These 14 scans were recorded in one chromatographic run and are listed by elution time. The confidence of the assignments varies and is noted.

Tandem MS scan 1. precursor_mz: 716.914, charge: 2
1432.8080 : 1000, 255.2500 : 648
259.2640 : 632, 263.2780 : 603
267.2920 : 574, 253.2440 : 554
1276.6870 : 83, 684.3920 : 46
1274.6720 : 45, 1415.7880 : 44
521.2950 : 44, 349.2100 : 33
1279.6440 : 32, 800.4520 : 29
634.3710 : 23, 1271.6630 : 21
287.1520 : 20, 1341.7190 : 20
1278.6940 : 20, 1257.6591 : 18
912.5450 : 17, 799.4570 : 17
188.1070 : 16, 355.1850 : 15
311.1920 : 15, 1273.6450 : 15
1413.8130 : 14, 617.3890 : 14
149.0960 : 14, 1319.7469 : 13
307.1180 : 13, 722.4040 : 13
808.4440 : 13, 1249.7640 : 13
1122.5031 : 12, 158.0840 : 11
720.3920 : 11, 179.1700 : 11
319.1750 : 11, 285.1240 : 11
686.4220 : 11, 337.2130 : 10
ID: (+304.21)-SEISSSSK(+304.21)
Confidence: 90%
Alternatives: nothing close
Calculated mass: 1431.8066 Da | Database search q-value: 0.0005 | Observed mass: 1431.813 Da | Order not fixed by the main ion series: S1-E2, S6-K8
Fragment ions:
799.4570,y_5
912.5450,y_6 +I
521.2950,b_2 +(+304.21)-SE
634.3710,b_3 +I
808.4440,b_5 +SS

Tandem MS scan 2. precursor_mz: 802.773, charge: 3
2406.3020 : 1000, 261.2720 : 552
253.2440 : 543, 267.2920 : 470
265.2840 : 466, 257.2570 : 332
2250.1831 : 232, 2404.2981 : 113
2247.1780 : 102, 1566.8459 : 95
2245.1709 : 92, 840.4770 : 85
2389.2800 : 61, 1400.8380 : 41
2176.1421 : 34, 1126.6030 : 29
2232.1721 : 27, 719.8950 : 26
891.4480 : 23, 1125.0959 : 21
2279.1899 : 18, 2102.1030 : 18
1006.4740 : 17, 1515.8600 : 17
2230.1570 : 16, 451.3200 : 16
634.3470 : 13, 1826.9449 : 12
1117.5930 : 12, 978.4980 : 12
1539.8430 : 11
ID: (+304.21)-NNTAADDK(+304.21)QPYEK(+304.21)
Confidence: 90%
Alternatives: nothing close
Calculated mass: 2405.3008 Da | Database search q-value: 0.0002 | Observed mass: 2405.297 Da | Order not fixed by the main ion series: N1-T3, A4-D6, P10-Y11
Fragment ions:
451.3200,y_1 +K(+304.21)
840.4770,y_4 +PYE
1400.8380,y_6 +K(+304.21)Q
1515.8600,y_7 +D
634.3470,b_3 +(+304.21)-NNT
891.4480,b_6 +AAD
1006.4740,b_7 +D
719.8950,b_8++ +K(+304.21)
1566.8459,b_9 +Q
1826.9449,b_11 +PY
978.4980,b_12++ +E
2406.3020,prec

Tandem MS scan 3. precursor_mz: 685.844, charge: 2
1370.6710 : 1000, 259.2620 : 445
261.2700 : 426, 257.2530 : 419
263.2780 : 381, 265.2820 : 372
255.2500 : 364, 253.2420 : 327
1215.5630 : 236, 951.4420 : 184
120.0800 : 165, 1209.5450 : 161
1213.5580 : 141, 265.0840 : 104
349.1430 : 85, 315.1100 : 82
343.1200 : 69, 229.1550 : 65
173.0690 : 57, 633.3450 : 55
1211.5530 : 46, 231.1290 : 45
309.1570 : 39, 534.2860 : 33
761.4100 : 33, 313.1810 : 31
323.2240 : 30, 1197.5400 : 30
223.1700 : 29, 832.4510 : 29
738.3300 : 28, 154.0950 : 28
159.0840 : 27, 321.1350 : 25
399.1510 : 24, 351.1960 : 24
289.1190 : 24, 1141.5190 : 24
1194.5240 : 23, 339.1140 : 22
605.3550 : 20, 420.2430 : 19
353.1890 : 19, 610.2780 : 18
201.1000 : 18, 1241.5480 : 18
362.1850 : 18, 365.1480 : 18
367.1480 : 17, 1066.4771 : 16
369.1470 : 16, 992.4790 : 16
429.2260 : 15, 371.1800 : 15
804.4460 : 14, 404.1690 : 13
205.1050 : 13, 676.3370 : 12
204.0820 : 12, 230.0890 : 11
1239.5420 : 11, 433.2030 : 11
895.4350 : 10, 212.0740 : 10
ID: (+304.21)-DGGVQAC(+57.02)FGR
Confidence: 90%
Alternatives: nothing close
Calculated mass: 1369.6733 Da | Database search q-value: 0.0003 | Observed mass: 1369.673 Da | Order not fixed by the main ion series: F8-R10
Fragment ions:
610.2780,y_5
738.3300,y_6 +Q
951.4420,y_9 +GGV
420.2430,b_1 +(+304.21)-D
534.2860,b_3 +GG
633.3450,b_4 +V
761.4100,b_5 +Q
832.4510,b_6 +A
992.4790,b_7 +C(+57.02)
362.1850,y_3-NH3
605.3550,a_4
120.0800,imm(F)

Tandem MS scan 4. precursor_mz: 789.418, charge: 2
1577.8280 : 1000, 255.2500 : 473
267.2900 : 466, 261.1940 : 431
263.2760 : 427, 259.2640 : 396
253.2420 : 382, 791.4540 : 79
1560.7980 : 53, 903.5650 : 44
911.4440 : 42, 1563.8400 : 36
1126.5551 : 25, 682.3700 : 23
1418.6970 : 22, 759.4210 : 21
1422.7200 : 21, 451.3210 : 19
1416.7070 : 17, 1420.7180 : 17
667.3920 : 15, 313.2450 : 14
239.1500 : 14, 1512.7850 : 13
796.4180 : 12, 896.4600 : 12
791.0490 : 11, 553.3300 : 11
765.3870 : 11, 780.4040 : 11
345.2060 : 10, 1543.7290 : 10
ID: (+304.21)-FTENDSEK(+304.21)
Confidence: 90%
Alternatives: nothing close
Calculated mass: 1576.8230 Da | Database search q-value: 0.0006 | Observed mass: 1576.821 Da | Order not fixed by the main ion series: S6-E7
Fragment ions:
451.3210,y_1 +K(+304.21)
667.3920,y_3 +SE
896.4600,y_5 +ND
1126.5551,y_7 +TE
553.3300,b_2 +(+304.21)-FT
682.3700,b_3 +E
796.4180,b_4 +N
911.4440,b_5 +D
765.3870,y_4-NH3
780.4040,prec-H2O++
1577.8280,prec

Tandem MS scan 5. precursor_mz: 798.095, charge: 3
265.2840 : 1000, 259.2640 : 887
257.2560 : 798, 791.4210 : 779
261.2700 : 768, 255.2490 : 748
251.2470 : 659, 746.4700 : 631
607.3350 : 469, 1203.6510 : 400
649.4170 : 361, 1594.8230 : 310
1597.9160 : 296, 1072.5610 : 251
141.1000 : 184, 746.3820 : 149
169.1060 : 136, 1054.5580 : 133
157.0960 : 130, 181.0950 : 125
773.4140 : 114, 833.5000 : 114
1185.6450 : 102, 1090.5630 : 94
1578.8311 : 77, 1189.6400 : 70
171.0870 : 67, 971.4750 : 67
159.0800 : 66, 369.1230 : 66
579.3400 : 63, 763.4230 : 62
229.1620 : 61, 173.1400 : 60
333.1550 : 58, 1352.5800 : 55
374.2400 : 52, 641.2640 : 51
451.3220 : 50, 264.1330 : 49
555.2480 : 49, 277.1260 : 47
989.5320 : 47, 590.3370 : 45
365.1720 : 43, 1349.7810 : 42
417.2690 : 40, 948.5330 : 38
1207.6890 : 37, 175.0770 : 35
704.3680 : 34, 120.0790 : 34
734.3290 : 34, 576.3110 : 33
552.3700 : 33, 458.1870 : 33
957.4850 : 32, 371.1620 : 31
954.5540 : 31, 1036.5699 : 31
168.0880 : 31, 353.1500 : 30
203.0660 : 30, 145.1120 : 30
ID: (+304.21)-SSQPSPTTVPASDSPPTK(+304.21)
Confidence: 99%
Alternatives: nothing close
Calculated mass: 2391.2779 Da | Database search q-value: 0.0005 | Observed mass: 2391.263 Da | Order not fixed by the main ion series: S1-Q3, P4-S5, P6-T7, P10-S12
Fragment ions:
451.3220,y_1 +K(+304.21)
552.3700,y_2 +T
649.4170,y_3 +P
746.4700,y_4 +P
833.5000,y_5 +S
948.5330,y_6 +D
1203.6510,y_9 +PAS
607.3350,b_3 +(+304.21)-SSQ
791.4210,b_5 +PS
989.5320,b_7 +PT
1090.5630,b_8 +T
1189.6400,b_9 +V
1185.6450,y_9-H2O
773.4140,b_5-H2O
1072.5610,b_8-H2O
579.3400,a_3
763.4230,a_5
458.1870,PASDS internal

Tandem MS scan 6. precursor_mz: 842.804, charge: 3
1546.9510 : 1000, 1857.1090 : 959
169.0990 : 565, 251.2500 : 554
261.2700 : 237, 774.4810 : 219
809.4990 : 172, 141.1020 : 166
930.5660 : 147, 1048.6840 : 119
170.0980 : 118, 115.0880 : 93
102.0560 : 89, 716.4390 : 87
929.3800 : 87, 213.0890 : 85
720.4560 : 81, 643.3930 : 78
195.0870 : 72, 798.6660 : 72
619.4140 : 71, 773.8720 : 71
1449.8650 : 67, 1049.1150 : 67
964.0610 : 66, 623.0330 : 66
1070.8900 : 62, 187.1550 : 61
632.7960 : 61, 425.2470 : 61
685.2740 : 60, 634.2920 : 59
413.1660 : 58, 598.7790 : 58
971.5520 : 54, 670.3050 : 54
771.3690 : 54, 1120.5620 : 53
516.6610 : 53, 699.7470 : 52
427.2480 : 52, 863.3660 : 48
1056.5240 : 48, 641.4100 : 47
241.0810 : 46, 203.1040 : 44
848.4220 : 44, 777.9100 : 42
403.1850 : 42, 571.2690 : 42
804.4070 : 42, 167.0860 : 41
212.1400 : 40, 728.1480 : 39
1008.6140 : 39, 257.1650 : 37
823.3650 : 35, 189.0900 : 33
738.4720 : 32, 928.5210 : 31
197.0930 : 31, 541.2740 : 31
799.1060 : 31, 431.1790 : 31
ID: (+42.01)-SETAPAAPAAAPPAEK(+304.21)TPAK(+304.21)
Confidence: 90%
Alternatives: nothing close
Calculated mass: 2525.3986 Da | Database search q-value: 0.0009 | Observed mass: 2525.390 Da | Order not fixed by the main ion series: S1-A4, P5-A7, P8-A10, P12-A14, E15-K16, P18-K20
Fragment ions:
619.4140,y_3 +PAK(+304.21)
720.4560,y_4 +T
641.4100,y_6++ +EK(+304.21)
1546.9510,y_9 +PPA
809.4990,y_10++ +A
1857.1090,y_13 +PAA
431.1790,b_4
670.3050,b_7 +PAA
716.4390,y_8-H2O++
241.0810,b_2-H2O
413.1660,b_4-H2O
102.0560,a_1
403.1850,a_4

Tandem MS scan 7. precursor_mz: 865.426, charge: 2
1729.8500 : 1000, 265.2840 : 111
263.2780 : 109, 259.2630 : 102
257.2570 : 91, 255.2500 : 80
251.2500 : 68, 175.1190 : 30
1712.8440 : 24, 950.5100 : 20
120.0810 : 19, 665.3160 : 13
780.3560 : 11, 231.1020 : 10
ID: (+304.21)-EAC(+57.02)DTSFNVNLR
Confidence: 90%
Alternatives: nothing close
Calculated mass: 1728.8426 Da | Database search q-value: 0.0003 | Observed mass: 1728.837 Da | Order not fixed by the main ion series: E1-C3, T5-L11
Fragment ions:
175.1190,y_1 +R
950.5100,y_8
665.3160,b_3 +(+304.21)-EAC(+57.02)
780.3560,b_4 +D
1729.8500,prec
120.0810,imm(F)

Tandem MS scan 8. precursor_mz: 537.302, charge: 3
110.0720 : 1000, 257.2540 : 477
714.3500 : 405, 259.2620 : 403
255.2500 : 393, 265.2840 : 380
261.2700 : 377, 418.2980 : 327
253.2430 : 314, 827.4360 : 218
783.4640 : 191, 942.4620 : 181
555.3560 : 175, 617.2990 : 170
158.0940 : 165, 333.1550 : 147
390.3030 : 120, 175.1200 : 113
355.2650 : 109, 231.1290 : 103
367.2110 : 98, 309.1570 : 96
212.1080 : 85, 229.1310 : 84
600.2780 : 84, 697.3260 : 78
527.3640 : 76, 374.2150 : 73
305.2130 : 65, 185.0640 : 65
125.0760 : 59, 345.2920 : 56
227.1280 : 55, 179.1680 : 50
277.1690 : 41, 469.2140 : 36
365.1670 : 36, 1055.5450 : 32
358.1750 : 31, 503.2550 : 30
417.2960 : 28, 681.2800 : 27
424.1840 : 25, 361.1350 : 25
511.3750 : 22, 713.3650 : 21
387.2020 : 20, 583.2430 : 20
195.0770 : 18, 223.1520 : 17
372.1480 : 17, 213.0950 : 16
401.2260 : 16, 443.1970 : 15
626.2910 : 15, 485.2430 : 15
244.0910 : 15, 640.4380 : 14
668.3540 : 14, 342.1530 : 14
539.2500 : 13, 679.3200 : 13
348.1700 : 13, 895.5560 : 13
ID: (+304.21)-IHIDLPNEQAR
Confidence: 99%
Alternatives: nothing close
Calculated mass: 1608.8908 Da | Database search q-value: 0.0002 | Observed mass: 1608.884 Da | Order not fixed by the main ion series: Q9-A10
Fragment ions:
175.1200,y_1 +R
374.2150,y_3 +QA
503.2550,y_4 +E
617.2990,y_5 +N
309.1570,y_5++
714.3500,y_6 +P
827.4360,y_7 +L
942.4620,y_8 +D
1055.5450,y_9 +I
418.2980,b_1 +(+304.21)-I
555.3560,b_2 +H
783.4640,b_4 +ID
158.0940,y_1-NH3
229.1310,y_2-NH3
485.2430,y_4-H2O
600.2780,y_5-NH3
697.3260,y_6-NH3
390.3030,a_1
527.3640,a_2
244.0910,NE internal
372.1480,NEQ internal
110.0720,imm(H)
305.2130,tag ion

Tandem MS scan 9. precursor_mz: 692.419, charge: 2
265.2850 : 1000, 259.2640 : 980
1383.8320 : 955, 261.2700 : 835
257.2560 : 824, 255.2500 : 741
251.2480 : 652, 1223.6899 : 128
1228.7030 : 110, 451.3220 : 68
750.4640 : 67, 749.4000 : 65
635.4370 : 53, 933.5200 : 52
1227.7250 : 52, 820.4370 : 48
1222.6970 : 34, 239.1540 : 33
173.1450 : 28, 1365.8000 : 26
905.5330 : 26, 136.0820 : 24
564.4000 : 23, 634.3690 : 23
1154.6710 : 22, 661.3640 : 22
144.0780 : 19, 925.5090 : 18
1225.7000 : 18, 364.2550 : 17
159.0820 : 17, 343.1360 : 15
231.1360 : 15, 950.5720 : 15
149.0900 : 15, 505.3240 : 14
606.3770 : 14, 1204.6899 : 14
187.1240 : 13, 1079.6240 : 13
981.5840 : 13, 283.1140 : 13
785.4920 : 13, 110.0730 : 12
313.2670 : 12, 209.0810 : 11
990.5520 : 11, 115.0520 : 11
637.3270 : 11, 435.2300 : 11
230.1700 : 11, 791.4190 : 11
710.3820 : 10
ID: (+304.21)-SLEDALK(+304.21)
Confidence: 85%
Alternatives: (+304.21)-SIEDALK(+304.21) (5%)
Calculated mass: 1382.8266 Da | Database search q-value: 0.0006 | Observed mass: 1382.823 Da | Order not fixed by the main ion series: S1-L2
Fragment ions for the leading candidate:
451.3220,y_1 +K(+304.21)
564.4000,y_2 +L
635.4370,y_3 +A
750.4640,y_4 +D
505.3240,b_2 +(+304.21)-SL
634.3690,b_3 +E
749.4000,b_4 +D
820.4370,b_5 +A
933.5200,b_6 +L
364.2550,a_1
606.3770,a_3
1383.8320,prec

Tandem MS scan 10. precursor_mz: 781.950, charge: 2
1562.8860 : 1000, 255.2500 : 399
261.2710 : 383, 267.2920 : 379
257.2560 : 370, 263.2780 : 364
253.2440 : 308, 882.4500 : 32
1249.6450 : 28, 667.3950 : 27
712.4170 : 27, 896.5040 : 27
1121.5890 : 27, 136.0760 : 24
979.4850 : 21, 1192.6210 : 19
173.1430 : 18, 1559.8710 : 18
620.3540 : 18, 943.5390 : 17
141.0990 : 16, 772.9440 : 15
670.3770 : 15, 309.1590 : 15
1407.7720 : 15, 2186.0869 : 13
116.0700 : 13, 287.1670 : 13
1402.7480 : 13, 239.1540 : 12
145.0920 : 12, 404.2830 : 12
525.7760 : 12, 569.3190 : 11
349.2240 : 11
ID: (+304.21)-VTDYISEK(+304.21)
Confidence: 90%
Alternatives: nothing close
Calculated mass: 1561.8849 Da | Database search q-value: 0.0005 | Observed mass: 1561.885 Da | Order not fixed by the main ion series: T2-D3, Y4-I5, S6-K8
Fragment ions:
667.3950,y_3 +SEK(+304.21)
943.5390,y_5 +YI
404.2830,b_1 +(+304.21)-V
620.3540,b_3 +TD
896.5040,b_5 +YI
772.9440,prec-H2O++
1562.8860,prec
136.0760,imm(Y)

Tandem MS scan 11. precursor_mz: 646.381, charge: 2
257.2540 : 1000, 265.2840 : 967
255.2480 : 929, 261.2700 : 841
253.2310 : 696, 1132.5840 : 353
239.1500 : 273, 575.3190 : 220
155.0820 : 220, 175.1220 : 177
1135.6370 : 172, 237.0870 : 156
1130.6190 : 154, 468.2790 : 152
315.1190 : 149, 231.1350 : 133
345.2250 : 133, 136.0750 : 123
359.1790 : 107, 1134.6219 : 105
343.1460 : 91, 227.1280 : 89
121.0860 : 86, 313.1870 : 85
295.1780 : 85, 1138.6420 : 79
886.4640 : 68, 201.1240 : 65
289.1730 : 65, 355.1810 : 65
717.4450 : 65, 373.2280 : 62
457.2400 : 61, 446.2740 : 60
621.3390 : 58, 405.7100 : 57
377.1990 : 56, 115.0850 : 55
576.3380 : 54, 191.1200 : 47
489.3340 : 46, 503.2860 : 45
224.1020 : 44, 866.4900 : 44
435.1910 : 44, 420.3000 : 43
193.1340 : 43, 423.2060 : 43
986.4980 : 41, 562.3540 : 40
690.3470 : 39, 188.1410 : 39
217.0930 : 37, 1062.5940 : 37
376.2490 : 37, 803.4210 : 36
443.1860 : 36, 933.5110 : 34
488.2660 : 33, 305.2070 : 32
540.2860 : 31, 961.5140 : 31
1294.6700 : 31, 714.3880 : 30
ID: (+304.21)-ALLDESLAR
Confidence: 90%
Alternatives: nothing close
Calculated mass: 1290.7468 Da | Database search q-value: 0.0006 | Observed mass: 1290.747 Da | Order not fixed by the main ion series: L7-A8
Fragment ions:
175.1220,y_1 +R
446.2740,y_4 +SLA
575.3190,y_5 +E
690.3470,y_6 +D
803.4210,y_7 +L
376.2490,b_1 +(+304.21)-A
489.3340,b_2 +L
717.4450,b_4 +LD
933.5110,b_6 +ES

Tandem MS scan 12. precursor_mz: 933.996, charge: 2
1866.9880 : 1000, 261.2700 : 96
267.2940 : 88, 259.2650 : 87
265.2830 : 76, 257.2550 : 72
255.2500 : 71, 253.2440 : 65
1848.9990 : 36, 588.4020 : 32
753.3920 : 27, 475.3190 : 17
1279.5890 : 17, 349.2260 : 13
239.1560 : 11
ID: (+304.21)-AVLPEGQDVTSGFSR
Confidence: 60%
Alternatives: nothing close
Observed mass: 1865.977 Da
Fragment ions:
753.3920,y_7
1279.5890,y_12
475.3190,b_2 +(+304.21)-AV
588.4020,b_3 +L
1866.9880,prec

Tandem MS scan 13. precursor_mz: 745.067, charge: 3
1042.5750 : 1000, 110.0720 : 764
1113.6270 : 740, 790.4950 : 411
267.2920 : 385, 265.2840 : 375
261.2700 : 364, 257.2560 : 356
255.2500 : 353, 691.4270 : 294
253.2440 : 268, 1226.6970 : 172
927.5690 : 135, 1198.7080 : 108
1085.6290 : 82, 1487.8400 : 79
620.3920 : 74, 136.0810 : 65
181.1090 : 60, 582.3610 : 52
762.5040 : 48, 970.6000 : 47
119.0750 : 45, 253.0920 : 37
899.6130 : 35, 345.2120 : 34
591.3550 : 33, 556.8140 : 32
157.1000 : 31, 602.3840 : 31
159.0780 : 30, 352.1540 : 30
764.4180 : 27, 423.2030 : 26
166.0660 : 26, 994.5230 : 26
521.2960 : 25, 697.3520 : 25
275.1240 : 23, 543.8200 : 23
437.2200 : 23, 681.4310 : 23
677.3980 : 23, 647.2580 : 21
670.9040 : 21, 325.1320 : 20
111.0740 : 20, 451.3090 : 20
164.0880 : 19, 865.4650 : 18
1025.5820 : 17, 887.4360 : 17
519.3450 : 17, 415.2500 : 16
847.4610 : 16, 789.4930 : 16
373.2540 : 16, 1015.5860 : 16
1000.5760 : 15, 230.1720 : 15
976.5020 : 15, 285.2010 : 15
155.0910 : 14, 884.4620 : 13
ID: (+304.21)-MGIASTEEETQAVMK(+304.21)
Confidence: 90%
Alternatives: nothing close
Calculated mass: 2232.1627 Da | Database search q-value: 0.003 | Observed mass: 2232.179 Da | Order not fixed by the main ion series: M1-A4, E8-A12, M14-K15
Fragment ions:
582.3610,y_2 +MK(+304.21)
681.4310,y_3 +V
677.3980,b_4
764.4180,b_5 +S
865.4650,b_6 +T
994.5230,b_7 +E
847.4610,b_6-H2O
976.5020,b_7-H2O

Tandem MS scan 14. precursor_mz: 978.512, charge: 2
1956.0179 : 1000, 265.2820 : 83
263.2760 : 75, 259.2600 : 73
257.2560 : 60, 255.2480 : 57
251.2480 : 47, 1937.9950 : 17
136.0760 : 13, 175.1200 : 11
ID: (+304.21)-MENQYQLLQIESR
Confidence: 60%
Alternatives: nothing close
Observed mass: 1955.009 Da
Fragment ions:
175.1200,y_1 +R
1956.0179,prec
136.0760,imm(Y)

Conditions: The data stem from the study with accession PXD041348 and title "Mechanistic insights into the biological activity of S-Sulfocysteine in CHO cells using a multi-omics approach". The sample material stems from Cricetulus griseus. Sample details: run type: fraction series; strain: CHO-K1 GS; material: cells; extract: tryptic peptides, high pH reversed-phase fraction; fraction: fraction 2. Proteins were cut into peptides with trypsin. MS instrument: timsTOF Pro.